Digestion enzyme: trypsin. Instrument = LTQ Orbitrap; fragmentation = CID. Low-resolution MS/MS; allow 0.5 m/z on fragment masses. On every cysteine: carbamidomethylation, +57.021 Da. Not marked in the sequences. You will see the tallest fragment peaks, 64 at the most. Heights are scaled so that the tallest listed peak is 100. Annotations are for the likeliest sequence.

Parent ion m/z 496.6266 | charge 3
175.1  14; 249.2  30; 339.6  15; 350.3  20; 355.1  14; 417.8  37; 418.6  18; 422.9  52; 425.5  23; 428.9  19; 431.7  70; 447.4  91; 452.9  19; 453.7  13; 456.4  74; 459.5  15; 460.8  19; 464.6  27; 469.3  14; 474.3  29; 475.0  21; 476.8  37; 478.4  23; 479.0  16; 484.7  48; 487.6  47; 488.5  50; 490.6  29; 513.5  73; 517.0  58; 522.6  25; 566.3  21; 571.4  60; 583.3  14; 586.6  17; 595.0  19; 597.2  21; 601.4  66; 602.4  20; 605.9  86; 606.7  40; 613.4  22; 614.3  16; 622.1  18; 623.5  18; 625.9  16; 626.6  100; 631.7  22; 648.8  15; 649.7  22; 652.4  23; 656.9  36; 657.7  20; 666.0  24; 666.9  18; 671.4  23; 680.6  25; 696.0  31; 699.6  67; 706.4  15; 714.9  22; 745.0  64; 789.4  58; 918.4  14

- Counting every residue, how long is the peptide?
  It contains 13 residues.

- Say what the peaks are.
  350.3 -> b6^2, 431.7 -> b7^2, 456.4 -> y4 or b4, 459.5 -> y8^2, 488.5 -> b8^2, 513.5 -> y5, 517.0 -> y9^2 or b9^2, 571.4 -> b5, 622.1 -> b11^2 or y11-H2O^2, 626.6 -> y6, 671.4 -> b12^2, 699.6 -> b6, 789.4 -> y7

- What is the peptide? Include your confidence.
  RAVEDKYIGPLVK
Conf.: secure

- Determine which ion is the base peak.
  The peak at m/z 626.6 is y6: the last 6 residues (IGPLVK), charge 1+.

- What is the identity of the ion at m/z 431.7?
  m/z 431.7, ion b7^2, the first 7 residues (RAVEDKY), charge 2+.

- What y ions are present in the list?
  y5, y6, y7 and y8.